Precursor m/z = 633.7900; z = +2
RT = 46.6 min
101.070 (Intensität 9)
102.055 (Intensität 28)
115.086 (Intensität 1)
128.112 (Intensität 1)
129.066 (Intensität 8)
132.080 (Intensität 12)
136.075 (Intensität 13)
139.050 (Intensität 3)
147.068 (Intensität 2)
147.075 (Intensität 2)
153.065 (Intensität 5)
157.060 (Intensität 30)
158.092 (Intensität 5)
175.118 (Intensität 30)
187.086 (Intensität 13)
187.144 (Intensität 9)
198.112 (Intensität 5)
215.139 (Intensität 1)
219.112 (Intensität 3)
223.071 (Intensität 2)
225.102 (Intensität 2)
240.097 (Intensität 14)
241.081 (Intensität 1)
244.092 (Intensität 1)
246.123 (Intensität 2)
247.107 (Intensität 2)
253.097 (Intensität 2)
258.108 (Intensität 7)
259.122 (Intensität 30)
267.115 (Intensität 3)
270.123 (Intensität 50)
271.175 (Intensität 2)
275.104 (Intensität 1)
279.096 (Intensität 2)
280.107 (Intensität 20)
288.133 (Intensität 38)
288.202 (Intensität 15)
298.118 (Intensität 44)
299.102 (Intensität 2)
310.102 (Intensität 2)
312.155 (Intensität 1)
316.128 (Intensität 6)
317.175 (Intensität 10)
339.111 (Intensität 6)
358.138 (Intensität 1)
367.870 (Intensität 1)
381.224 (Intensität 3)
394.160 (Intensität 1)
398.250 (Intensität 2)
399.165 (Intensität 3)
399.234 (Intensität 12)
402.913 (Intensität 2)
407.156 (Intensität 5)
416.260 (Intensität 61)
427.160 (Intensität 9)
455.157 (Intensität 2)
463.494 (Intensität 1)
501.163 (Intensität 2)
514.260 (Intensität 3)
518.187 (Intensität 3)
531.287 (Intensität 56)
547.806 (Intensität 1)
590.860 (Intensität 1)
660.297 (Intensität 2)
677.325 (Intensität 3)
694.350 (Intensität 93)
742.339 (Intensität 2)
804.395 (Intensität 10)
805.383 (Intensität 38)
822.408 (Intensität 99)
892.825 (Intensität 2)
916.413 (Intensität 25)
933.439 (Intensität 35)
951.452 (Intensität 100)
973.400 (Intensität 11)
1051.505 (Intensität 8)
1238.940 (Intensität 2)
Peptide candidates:
1. EWEQYDQLR (confident)
Mods: none
Mass error: -1.8 ppm
Share of listed intensity explained: 71%
Bonds covered: 7 of 8
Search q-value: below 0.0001
Taxon: Schistosoma mansoni
Neutral mass: 1265.565 Da
Assigned peaks:
mz,ion
101.070,imm Q
102.055,a1
136.075,imm Y
158.092,y1-NH3
175.118,y1
240.097,internal EQ-H2O
244.092,internal DQ
258.108,internal EQ
271.175,y2-NH3
279.096,internal YD
288.133,a2
288.202,y2
298.118,b2-H2O
316.128,b2
398.250,y3-H2O
399.234,y3-NH3
407.156,internal QYD
416.260,y3
427.160,b3-H2O
514.260,y4-NH3
531.287,y4
677.325,y5-NH3
694.350,y5
804.395,y6-H2O
805.383,y6-NH3
822.408,y6
933.439,y7-H2O
951.452,y7

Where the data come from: Source species: Schistosoma mansoni. Conditions of this sample: material: esophageal fragment of adult worm; time: adult, 45 days after mouse infection. Digestion: trypsin. Note that the instrument was Q Exactive HF.